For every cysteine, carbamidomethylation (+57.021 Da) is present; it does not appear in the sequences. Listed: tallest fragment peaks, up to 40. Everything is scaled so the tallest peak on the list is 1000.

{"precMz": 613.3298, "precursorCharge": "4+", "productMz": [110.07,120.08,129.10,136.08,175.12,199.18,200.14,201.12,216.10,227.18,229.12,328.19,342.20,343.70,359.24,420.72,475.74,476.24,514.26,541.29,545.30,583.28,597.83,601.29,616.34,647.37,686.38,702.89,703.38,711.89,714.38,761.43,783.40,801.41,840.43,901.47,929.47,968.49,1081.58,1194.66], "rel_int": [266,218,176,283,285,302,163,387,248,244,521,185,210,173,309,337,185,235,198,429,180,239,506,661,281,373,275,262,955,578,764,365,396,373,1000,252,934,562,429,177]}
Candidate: ERVESLSQVEVILQHSAADIAR
Posterior probability: 99%
Modifications: none | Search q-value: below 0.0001 | Neutral mass: 2449.290 Da | Order not shown by the fragments: E1-E4, A18-D19, I20-A21
Ions assigned: imm. H 110.07; y1 175.12; int(IL-CO) 199.18; int(SL) 201.12; int(SQ) 216.10; int(IL) 227.18; int(VE) 229.12; int(VEV) 328.19; int(EVI) 342.20; y3 359.24; y8++ 420.72; y9-H2O++ 475.74; y9-NH3++ 476.24; b4 514.26; y10++ 541.29; y5 545.30; b5-H2O 583.28; y11++ 597.83; b5 601.29; y6 616.34; y12++ 647.37; a6 686.38; y13-H2O++ 702.89; y7 703.38; y13++ 711.89; b6 714.38; y14++ 761.43; b7-H2O 783.40; b7 801.41; y8 840.43; a8 901.47; b8 929.47; y9 968.49; y10 1081.58; y11 1194.66

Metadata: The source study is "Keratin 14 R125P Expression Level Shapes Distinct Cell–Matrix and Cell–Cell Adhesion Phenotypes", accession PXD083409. Source organism: Homo sapiens. Conditions of this sample: material: integrin adhesion complexes from keratinocytes; time: 72 h culture; extract: DTBP-crosslinked integrin adhesion complex isolation, in-gel trypsin digestion. Protease for the digest: trypsin. The mass spectrometer was Q Exactive HF.